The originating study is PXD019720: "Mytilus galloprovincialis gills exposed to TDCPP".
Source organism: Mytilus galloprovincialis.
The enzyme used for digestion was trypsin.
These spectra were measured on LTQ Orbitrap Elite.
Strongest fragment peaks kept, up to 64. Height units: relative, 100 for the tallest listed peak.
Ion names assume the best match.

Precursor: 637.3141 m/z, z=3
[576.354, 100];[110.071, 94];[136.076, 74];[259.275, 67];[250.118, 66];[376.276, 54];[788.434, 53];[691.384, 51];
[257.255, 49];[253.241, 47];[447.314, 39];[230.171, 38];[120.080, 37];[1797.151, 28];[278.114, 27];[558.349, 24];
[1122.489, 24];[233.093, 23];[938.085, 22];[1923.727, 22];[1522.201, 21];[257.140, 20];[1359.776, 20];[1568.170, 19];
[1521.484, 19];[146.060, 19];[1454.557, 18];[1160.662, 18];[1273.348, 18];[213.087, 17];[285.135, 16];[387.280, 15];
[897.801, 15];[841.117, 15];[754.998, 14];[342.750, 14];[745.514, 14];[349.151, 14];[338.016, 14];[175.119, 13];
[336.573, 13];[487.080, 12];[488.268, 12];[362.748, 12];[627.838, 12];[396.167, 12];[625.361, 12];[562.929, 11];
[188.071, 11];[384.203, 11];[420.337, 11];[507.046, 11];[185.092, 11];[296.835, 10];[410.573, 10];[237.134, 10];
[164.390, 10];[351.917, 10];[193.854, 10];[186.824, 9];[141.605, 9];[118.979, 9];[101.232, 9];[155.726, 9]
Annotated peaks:
376.276: y(1) +K[+229.1629]
447.314: y(2) +A
576.354: y(3) +E
691.384: y(4) +D
788.434: y(5) +P
278.114: b(2) +NY
349.151: b(3) +A
558.349: y(3)-H2O
250.118: a(2)
185.092: int. PD-CO
213.087: int. PD
237.134: int. VH
257.140: int. HF-CO
285.135: int. HF
384.203: int. FVH
110.071: imm H
120.080: imm F
136.076: imm Y
230.171: cleaved tag
Likeliest peptide: NYAFVHFENPDEAK[+229.1629] [99%]
Formula: C85[13C]4H125N20[15N]O26 | Mass error: -0.2 ppm | Explained intensity: 49% | Bond coverage: 7 of 13 | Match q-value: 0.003 | Species: Mytilus galloprovincialis | Neutral mass: 1908.920 Da | Order not fixed by the main ion series: N1-Y2, F4-N9